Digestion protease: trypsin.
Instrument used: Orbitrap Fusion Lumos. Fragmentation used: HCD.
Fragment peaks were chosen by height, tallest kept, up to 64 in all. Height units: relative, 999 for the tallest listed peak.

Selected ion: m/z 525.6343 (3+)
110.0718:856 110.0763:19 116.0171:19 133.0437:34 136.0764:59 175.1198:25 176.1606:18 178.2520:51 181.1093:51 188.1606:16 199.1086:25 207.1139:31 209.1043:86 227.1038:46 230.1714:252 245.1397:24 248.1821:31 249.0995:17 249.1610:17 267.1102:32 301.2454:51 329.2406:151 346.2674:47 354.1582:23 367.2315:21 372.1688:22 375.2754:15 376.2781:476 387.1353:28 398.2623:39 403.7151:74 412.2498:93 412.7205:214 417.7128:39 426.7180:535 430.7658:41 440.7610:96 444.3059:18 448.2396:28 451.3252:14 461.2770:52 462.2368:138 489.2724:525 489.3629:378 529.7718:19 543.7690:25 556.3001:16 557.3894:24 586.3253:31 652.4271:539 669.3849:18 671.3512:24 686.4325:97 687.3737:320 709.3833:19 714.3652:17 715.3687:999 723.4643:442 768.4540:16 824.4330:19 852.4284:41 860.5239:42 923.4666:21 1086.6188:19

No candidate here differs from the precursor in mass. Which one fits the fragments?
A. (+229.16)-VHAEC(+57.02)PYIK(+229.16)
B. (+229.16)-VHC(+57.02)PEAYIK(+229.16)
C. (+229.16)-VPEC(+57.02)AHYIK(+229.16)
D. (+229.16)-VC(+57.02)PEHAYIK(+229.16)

Candidate D.

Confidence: almost certain
Assigned peaks: 110.0718 -> immonium H, 133.0437 -> immonium C(cam), 136.0764 -> immonium Y, 181.1093 -> internal HA-CO, 199.1086 -> internal PE-CO, 209.1043 -> internal HA, 227.1038 -> internal PE, 230.1714 -> cleaved tag, 249.0995 -> internal EH-H2O, 267.1102 -> internal EH, 301.2454 -> a1, 329.2406 -> b1, 372.1688 -> internal HAY, 376.2781 -> y1, 387.1353 -> internal C(+57.02)PE, 417.7128 -> b5-H2O²⁺, 426.7180 -> b5²⁺, 430.7658 -> y5²⁺, 461.2770 -> a2, 462.2368 -> b6²⁺, 489.2724 -> b2, 489.3629 -> y2, 543.7690 -> b7²⁺, 586.3253 -> b3, 652.4271 -> y3, 687.3737 -> a4, 715.3687 -> b4, 723.4643 -> y4, 824.4330 -> a5, 852.4284 -> b5, 860.5239 -> y5, 923.4666 -> b6, 1086.6188 -> y7